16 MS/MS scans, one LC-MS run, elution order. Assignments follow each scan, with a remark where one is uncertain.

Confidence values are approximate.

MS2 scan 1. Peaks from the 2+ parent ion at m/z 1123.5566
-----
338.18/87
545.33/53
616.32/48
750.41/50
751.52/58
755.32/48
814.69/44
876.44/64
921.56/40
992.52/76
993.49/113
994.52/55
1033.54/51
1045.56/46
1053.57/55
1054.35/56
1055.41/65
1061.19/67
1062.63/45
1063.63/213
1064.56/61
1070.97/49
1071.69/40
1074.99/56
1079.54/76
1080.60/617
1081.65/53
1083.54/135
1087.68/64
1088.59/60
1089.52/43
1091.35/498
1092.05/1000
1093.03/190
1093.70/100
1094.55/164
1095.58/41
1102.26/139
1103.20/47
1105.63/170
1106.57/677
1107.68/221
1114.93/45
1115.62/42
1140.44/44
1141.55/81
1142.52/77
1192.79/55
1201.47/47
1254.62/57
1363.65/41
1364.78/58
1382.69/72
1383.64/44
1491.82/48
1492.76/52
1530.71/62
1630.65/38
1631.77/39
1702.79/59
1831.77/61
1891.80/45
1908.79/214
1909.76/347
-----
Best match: [+229.1629]-GEEATFQISGLQ[+0.9840]SNTDYR
Probability correct: 0.70
Close rivals: [+229.1629]-GEEATFQISGLQSNTDYR with an M+1 precursor, 0.05; [+229.1629]-GEEATFQ[+0.9840]ISGLQSNTDYR, 0.05
Deamidation and a 13C precursor both add about 1 Da.
Fragment annotation under the best match: 338.18 is y2, 755.32 is y6, 1141.55 is y10, 1254.62 is y11, 1382.69 is y12, 545.33 is b3, 616.32 is b4, 992.52 is b7, 1105.63 is b8, 1491.82 is b12, 1908.79 is b16, 1364.78 is y12-18, 1087.68 is b8-18, 1383.64 is y12+i, 1492.76 is b12+i

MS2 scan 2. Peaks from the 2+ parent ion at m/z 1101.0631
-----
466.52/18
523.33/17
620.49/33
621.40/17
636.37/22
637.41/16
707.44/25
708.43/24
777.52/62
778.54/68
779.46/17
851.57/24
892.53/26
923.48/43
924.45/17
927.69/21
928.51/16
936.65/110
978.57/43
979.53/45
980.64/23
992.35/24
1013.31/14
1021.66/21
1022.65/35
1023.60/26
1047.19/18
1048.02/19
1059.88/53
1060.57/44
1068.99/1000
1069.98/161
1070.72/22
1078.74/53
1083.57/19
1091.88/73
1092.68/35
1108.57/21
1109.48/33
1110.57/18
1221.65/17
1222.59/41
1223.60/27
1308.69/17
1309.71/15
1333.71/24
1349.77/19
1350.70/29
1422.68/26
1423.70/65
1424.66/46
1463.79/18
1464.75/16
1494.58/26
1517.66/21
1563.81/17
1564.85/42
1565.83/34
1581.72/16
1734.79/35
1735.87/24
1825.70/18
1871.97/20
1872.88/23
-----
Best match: [+229.1629]-NWNM[+15.9949]EETRTSSPFK[+229.1629]
Probability correct: 0.65
Fragment annotation: 523.33 is y2, 620.49 is y3, 707.44 is y4, 1494.58 is b10, 1581.72 is b11, 777.52 is y5-17, 1564.85 is b11-17, 892.53 is a5, 1021.66 is a6, 621.40 is y3+i, 1565.83 is b11-17+i

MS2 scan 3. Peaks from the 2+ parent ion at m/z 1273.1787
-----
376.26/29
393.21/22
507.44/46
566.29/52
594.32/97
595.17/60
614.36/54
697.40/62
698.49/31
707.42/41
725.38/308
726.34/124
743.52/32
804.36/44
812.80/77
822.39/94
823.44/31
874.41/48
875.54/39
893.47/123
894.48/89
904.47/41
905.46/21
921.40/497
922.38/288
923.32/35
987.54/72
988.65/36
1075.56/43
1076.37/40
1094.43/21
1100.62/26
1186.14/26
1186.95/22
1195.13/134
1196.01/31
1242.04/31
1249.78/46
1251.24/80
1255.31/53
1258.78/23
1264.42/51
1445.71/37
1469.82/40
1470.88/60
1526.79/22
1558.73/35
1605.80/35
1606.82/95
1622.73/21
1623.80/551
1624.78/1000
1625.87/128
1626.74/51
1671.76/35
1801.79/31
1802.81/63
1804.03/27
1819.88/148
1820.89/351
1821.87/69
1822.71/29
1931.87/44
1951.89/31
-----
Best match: [+229.1629]-YNSMPVPGPN[+0.9840]GTILMETHK[+229.1629]
Probability correct: 0.40
Close rivals: [+229.1629]-YNSMPVPGPNGTILMETHK[+229.1629] with an M+1 precursor, 0.35; [+229.1629]-YN[+0.9840]SMPVPGPNGTILMETHK[+229.1629], 0.10
Deamidation and a 13C precursor both add about 1 Da.
Fragment annotation under the best match: 376.26 is y1, 614.36 is y3, 743.52 is y4, 874.41 is y5, 987.54 is y6, 1100.62 is y7, 1258.78 is y9, 1470.88 is y11, 1624.78 is y13, 1820.89 is y15, 1951.89 is y16, 393.21 is b1, 507.44 is b2, 594.32 is b3, 725.38 is b4, 822.39 is b5, 921.40 is b6, 1075.56 is b8, 1445.71 is b12, 1558.73 is b13, 1671.76 is b14, 1931.87 is b16, 1606.82 is y13-18, 707.42 is b4-18, 804.36 is b5-18, 904.47 is b6-17, 566.29 is a3, 697.40 is a4, 893.47 is a6, 726.34 is b4+i, 823.44 is b5+i, 905.46 is b6-17+i, 922.38 is b6+i, 988.65 is y6+i, 1625.87 is y13+i, 1821.87 is y15+i

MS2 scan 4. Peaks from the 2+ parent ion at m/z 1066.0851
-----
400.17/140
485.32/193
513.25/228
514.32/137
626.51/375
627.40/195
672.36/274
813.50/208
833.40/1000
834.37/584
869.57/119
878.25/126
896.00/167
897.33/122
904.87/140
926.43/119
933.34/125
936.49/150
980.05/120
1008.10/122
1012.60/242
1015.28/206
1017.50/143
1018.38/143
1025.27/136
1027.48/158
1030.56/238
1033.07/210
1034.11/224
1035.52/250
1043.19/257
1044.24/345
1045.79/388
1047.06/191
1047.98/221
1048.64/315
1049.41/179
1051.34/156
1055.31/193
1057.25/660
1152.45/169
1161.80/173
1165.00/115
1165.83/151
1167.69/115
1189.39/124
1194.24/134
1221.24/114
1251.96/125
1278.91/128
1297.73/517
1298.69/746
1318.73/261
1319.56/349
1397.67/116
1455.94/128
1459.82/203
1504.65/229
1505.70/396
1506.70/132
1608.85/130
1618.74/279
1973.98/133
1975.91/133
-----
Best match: [+229.1629]-GLLLWNQQDGTLSATQR with an M+1 precursor
Probability correct: 0.75
Fragment annotation: 833.40 is y8, 1318.73 is y12, 1504.65 is y13, 400.17 is b2, 513.25 is b3, 626.51 is b4, 926.43 is b6, 1297.73 is b9, 1455.94 is b11, 485.32 is a3, 627.40 is b4+i, 834.37 is y8+i

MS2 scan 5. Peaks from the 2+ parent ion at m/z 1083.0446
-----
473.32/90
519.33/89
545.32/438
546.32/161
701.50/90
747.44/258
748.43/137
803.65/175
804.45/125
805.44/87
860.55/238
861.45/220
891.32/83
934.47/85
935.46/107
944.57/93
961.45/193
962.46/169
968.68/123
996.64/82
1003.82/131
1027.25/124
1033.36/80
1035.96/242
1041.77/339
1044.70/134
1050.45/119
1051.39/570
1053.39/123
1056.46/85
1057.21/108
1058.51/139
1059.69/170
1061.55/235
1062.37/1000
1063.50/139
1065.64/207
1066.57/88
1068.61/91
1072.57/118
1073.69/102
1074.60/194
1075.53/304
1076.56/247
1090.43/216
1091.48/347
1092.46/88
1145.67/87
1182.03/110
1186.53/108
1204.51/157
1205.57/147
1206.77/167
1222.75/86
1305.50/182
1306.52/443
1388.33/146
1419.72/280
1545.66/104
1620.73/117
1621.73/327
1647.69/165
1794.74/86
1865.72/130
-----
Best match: [+229.1629]-AAFC[+125.0477]LTEPSSGSDVASIR
Probability correct: 0.90
Formula: C90[13C]4H150N23[15N]O32S
Calculated mass: 2164.0673 Da
Fragment annotation: 545.32 is y5, 891.32 is y9, 1075.53 is y11, 1204.51 is y12, 1305.50 is y13, 519.33 is b3, 860.55 is b5, 961.45 is b6, 1090.43 is b7, 1620.73 is b13, 1058.51 is y11-17, 1186.53 is y12-18, 1072.57 is b7-18, 747.44 is y7 or b4, 546.32 is y5+i, 1076.56 is y11+i, 1205.57 is y12+i

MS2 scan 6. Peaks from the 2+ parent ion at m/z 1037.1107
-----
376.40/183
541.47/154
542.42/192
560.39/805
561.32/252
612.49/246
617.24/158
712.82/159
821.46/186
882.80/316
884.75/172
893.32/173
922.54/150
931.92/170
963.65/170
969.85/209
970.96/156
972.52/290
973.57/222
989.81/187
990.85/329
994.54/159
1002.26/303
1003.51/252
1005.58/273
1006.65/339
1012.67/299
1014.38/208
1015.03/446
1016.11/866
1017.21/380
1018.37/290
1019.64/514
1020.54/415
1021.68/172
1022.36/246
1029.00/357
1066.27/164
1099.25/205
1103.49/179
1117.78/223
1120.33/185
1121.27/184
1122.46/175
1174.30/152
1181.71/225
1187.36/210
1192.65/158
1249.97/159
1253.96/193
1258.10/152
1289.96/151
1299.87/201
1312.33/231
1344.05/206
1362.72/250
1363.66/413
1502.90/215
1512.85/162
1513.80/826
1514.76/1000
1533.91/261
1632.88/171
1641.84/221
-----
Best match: [+229.1629]-VLVAVGNGNGAAGFAIGK[+229.1629]
Probability correct: 0.65
Fragment annotation: 376.40 is y1, 617.24 is y4, 821.46 is y6, 963.65 is y8, 1362.72 is y13, 541.47 is b3, 612.49 is b4, 882.80 is b7, 1181.71 is b11, 922.54 is b8-17, 1029.00 is precursor-17^2

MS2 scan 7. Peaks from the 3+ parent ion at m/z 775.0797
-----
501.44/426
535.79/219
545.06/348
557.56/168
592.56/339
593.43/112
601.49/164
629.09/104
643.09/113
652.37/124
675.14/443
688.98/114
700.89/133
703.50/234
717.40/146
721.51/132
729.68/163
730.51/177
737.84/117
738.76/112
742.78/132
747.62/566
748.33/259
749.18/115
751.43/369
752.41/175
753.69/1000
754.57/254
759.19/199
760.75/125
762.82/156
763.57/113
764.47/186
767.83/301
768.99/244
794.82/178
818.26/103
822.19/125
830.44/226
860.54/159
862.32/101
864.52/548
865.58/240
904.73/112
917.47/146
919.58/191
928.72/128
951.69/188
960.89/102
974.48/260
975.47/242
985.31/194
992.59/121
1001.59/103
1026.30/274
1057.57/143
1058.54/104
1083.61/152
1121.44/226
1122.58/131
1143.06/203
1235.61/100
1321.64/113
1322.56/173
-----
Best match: [+229.1629]-TTGYVIHSLM[+15.9949]GSINSIMPR with an M+1 precursor
Probability correct: 0.99
Formula: C98[13C]4H169N26[15N]O30S2
Calculated mass: 2321.2075 Da
Fragment annotation: 717.40 is y6, 830.44 is y7, 917.47 is y8, 974.48 is y9, 1121.44 is y10, 1321.64 is y12, 652.37 is b4, 751.43 is b5, 864.52 is b6, 1001.59 is b7, 501.44 is b7^2, 545.06 is b8^2, 601.49 is b9^2, 675.14 is b10^2, 703.50 is b11^2, 860.54 is b14^2, 1026.30 is b17^2, 592.56 is b9-18^2, 752.41 is b5+i, 865.58 is b6+i, 1122.58 is y10+i

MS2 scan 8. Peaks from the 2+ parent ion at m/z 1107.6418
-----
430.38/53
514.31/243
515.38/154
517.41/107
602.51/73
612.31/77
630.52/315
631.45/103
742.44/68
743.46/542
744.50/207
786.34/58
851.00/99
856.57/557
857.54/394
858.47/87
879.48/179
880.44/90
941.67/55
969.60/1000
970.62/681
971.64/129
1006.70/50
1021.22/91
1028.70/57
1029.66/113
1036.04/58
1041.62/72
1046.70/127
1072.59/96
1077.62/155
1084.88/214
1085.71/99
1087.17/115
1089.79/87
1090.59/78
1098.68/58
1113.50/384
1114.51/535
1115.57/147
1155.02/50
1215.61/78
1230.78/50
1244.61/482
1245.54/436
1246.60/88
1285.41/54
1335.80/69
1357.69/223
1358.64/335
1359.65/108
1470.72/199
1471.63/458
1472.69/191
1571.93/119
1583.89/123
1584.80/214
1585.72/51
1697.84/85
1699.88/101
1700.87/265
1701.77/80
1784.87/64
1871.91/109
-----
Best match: [+229.1629]-LSSLIILMPHHVEPLER with an M+1 precursor
Probability correct: 0.99
Formula: C98[13C]4H170N25[15N]O26S
Calculated mass: 2212.2605 Da
Fragment annotation: 514.31 is y4, 742.44 is y6, 879.48 is y7, 1113.50 is y9, 1244.61 is y10, 1357.69 is y11, 1470.72 is y12, 1583.89 is y13, 430.38 is b2, 517.41 is b3, 630.52 is b4, 743.46 is b5, 856.57 is b6, 969.60 is b7, 1699.88 is b13, 612.31 is b4-18, 602.51 is a4, 941.67 is a7, 631.45 is b4+i, 744.50 is b5+i, 857.54 is b6+i, 880.44 is y7+i, 970.62 is b7+i, 1245.54 is y10+i

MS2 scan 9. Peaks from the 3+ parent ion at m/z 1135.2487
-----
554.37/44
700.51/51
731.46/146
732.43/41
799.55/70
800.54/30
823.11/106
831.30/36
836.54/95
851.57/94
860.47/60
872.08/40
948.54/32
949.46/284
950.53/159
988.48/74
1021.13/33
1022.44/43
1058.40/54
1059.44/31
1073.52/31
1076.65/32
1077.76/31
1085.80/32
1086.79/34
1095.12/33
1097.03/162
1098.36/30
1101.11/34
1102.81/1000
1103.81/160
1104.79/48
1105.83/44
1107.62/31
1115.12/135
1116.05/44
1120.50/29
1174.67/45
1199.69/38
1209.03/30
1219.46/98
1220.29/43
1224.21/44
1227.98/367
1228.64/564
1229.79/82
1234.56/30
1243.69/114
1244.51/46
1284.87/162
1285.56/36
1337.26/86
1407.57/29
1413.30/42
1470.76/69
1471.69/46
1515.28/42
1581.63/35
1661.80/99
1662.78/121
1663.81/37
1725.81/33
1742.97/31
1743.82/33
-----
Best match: unassigned

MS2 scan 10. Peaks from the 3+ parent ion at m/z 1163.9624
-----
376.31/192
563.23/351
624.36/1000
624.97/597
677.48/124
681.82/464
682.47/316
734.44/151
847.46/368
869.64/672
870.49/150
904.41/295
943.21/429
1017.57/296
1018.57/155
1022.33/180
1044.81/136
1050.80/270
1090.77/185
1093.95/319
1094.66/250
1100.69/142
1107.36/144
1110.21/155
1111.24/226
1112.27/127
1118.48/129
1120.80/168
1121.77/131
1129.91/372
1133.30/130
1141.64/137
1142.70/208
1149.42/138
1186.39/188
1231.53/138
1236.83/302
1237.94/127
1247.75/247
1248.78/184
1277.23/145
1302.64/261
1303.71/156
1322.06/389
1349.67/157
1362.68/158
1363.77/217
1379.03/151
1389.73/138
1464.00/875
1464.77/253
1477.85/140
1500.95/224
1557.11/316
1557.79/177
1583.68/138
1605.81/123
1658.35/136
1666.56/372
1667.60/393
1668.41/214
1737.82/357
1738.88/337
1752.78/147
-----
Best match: [+229.1629]-FADNGIGLTLASGGTFPYDDGSK[+229.1629]QEIK[+229.1629] with an M+1 precursor
Probability correct: 0.99
Formula: C148[13C]12H249N34[15N]3O49
Calculated mass: 3487.8443 Da
Fragment annotation: 376.31 is y1, 1247.75 is y7, 624.36 is y7^2, 1362.68 is y8, 1477.85 is y9, 1737.82 is y11, 869.64 is y11^2, 943.21 is y12^2, 1022.33 is y14^2, 1050.80 is y15^2, 1093.95 is y16^2, 1129.91 is y17^2, 1186.39 is y18^2, 1236.83 is y19^2, 1322.06 is y21^2, 1464.00 is y24^2, 563.23 is b3, 734.44 is b5, 847.46 is b6, 904.41 is b7, 1017.57 is b8, 1118.48 is b9, 1231.53 is b10, 1302.64 is b11, 1389.73 is b12, 1500.95 is b25^2, 1557.79 is b26^2, 681.82 is y14^3 or y8^2, 1018.57 is b8+i, 1248.78 is y7+i, 1303.71 is b11+i, 1738.88 is y11+i

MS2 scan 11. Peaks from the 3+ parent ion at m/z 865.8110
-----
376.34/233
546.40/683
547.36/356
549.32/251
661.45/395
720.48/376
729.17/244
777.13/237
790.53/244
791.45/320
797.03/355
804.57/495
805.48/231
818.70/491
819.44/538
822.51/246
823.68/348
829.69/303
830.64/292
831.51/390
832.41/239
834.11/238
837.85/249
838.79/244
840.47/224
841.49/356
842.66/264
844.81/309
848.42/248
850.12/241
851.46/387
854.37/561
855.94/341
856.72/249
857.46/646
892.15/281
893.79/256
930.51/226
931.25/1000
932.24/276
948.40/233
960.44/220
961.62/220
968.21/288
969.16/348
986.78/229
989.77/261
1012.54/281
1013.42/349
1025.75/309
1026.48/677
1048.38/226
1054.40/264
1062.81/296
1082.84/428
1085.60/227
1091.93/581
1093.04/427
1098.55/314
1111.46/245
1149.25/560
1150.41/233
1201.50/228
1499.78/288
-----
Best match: [+229.1629]-ATLADEVGVDVAQHVAEDLGK[+229.1629]
Probability correct: 0.99
Formula: C107[13C]8H189N27[15N]2O38
Calculated mass: 2594.3957 Da
Fragment annotation: 376.34 is y1, 546.40 is y3, 661.45 is y4, 790.53 is y5, 960.44 is y7, 549.32 is y8^2, 834.11 is y14^2, 948.40 is y16^2, 986.78 is b8, 1085.60 is b9, 818.70 is b14^2, 968.21 is b17^2, 1025.75 is b18^2

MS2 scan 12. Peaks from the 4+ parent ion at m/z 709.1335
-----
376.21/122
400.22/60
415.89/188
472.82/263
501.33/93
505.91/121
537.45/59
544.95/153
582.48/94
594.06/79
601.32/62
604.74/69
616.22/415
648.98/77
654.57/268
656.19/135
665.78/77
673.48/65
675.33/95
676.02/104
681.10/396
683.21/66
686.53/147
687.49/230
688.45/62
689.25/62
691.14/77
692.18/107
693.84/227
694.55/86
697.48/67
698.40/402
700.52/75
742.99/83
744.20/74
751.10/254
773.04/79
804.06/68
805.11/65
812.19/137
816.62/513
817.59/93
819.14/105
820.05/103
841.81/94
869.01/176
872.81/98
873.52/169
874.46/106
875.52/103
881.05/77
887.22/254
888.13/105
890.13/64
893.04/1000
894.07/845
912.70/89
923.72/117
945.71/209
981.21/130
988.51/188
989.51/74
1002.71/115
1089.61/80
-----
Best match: [+229.1629]-GITWGEDTLMEYLENPK[+229.1629]K[+229.1629] with a sodium ion in place of a proton (+21.982 Da) (unlocalised)
Probability correct: 0.90
Fragment annotation: 376.21 is y1, 415.89 is y3^2, 472.82 is y4^2, 537.45 is y5^2, 594.06 is y6^2, 751.10 is y8^2, 816.62 is y9^2, 544.95 is y9^3, 923.72 is y11^2, 616.22 is y11^3, 981.21 is y12^2, 654.57 is y12^3, 400.22 is b2, 501.33 is b3, 687.49 is b4, 873.52 is b6, 988.51 is b7, 1089.61 is b8, 742.99 is b11^2, 881.05 is b13^2, 945.71 is b14^2, 1002.71 is b15^2, 688.45 is b4+i, 874.46 is b6+i, 989.51 is b7+i

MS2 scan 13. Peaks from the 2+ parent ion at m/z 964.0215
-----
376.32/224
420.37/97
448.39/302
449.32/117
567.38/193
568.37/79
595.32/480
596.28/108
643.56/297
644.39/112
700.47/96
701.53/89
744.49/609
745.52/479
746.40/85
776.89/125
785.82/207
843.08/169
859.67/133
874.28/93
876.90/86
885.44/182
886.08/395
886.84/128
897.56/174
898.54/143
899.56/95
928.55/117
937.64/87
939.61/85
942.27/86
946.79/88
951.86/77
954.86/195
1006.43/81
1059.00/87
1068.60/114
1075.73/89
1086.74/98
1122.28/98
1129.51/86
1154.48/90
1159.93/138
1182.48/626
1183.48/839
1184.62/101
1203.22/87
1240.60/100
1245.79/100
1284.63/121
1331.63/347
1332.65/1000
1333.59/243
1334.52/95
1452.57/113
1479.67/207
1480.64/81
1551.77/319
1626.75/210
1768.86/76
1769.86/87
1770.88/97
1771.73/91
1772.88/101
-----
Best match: [+229.1629]-AFFPC[+125.0477]FDTPAVK[+229.1629] with an M+1 precursor
Probability correct: 0.99
Formula: C87[13C]8H138N16[15N]2O22S
Calculated mass: 1925.0163 Da
Fragment annotation: 376.32 is y1, 643.56 is y4, 744.49 is y5, 859.67 is y6, 1006.43 is y7, 1331.63 is y9, 448.39 is b2, 595.32 is b3, 1182.48 is b7, 420.37 is a2, 567.38 is a3, 954.86 is precursor-18^2, 449.32 is b2+i, 596.28 is b3+i, 644.39 is y4+i

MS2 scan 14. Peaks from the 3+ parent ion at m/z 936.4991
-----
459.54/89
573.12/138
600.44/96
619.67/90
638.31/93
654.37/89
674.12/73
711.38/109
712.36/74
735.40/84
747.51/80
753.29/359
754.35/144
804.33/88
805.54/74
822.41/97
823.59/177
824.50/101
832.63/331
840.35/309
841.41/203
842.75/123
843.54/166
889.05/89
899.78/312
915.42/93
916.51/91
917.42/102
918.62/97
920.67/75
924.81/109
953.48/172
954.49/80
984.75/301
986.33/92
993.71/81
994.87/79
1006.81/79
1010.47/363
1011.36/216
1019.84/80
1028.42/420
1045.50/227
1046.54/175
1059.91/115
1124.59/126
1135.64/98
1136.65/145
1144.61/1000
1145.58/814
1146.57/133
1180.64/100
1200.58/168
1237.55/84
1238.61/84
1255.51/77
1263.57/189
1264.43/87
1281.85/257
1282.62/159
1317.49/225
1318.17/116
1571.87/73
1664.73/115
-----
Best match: [+229.1629]-ELGAFGLQVPSELGGLGLSN[+0.9840]TQYAR
Probability correct: 0.60
Close rivals: [+229.1629]-ELGAFGLQVPSELGGLGLSNTQ[+0.9840]YAR, 0.35
These differ only in where the modification sits.
Fragment annotation under the best match: 638.31 is y5, 753.29 is y6, 840.35 is y7, 953.48 is y8, 1010.47 is y9, 1180.64 is y11, 1237.55 is y12, 619.67 is y12^2, 832.63 is y16^2, 600.44 is b4, 747.51 is b5, 804.33 is b6, 917.42 is b7, 1045.50 is b8, 1144.61 is b9, 899.78 is b16^2, 984.75 is b18^2, 1028.42 is b19^2, 1200.58 is b22^2, 1281.85 is b23^2, 1317.49 is b24^2, 735.40 is y6-18, 822.41 is y7-18, 754.35 is y6+i, 841.41 is y7+i, 954.49 is y8+i, 1011.36 is y9+i, 1046.54 is b8+i, 1145.58 is b9+i

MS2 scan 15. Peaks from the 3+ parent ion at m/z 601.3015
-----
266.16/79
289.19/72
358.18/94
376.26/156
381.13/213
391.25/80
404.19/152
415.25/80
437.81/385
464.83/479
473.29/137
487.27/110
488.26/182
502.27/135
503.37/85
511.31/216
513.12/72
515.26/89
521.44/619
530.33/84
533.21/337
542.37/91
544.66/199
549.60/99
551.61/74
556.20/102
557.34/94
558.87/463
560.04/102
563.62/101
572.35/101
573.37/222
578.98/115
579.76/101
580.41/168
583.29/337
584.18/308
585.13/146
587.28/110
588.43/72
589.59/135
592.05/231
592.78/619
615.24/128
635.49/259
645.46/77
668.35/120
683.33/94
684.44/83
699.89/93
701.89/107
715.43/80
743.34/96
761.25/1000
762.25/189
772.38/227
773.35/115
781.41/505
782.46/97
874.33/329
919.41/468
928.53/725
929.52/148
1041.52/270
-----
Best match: [+229.1629]-LPC[+125.0477]IFIC[+125.0477]EN[+0.9840]NR
Probability correct: 0.55
Close rivals: [+229.1629]-LPC[+125.0477]IFIC[+125.0477]ENN[+0.9840]R, 0.45
These differ only in where the modification sits.
Fragment annotation under the best match: 289.19 is y2, 404.19 is y3, 533.21 is y4, 761.25 is y5, 381.13 is y5^2, 874.33 is y6, 437.81 is y6^2, 511.31 is y7^2, 668.35 is b3, 781.41 is b4, 391.25 is b4^2, 928.53 is b5, 464.83 is b5^2, 1041.52 is b6, 521.44 is b6^2, 635.49 is b7^2, 699.89 is b8^2, 762.25 is y5+i, 782.46 is b4+i, 929.52 is b5+i

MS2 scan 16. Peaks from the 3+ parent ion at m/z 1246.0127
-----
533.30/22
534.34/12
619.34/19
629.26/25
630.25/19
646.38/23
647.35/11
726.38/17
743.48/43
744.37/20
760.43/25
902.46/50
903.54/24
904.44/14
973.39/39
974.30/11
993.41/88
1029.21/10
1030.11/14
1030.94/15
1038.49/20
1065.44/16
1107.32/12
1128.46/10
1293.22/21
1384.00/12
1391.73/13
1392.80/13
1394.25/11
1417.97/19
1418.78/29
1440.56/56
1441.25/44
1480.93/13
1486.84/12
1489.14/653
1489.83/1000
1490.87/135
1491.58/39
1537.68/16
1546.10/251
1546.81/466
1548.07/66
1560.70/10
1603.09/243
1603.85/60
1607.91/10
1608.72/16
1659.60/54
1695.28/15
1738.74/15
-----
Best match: NFSAIINPPQAC[+125.0477]ILAIGASEDK[+229.1629]LIPADNEK[+229.1629]
Probability correct: 0.90
Formula: C161[13C]8H273N39[15N]2O51S
Calculated mass: 3734.9959 Da
Fragment annotation: 902.46 is y6, 973.39 is y14^2, 1440.56 is y22^2, 1489.14 is y23^2, 1546.10 is y24^2, 533.30 is b5, 646.38 is b6, 760.43 is b7, 629.26 is b6-17, 647.35 is b6+i, 903.54 is y6+i

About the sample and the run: The sample was sourced from Mus musculus. The protease here was trypsin. These are CID spectra acquired on LTQ Orbitrap Velos. Expect fragment mass errors of up to 0.5 m/z.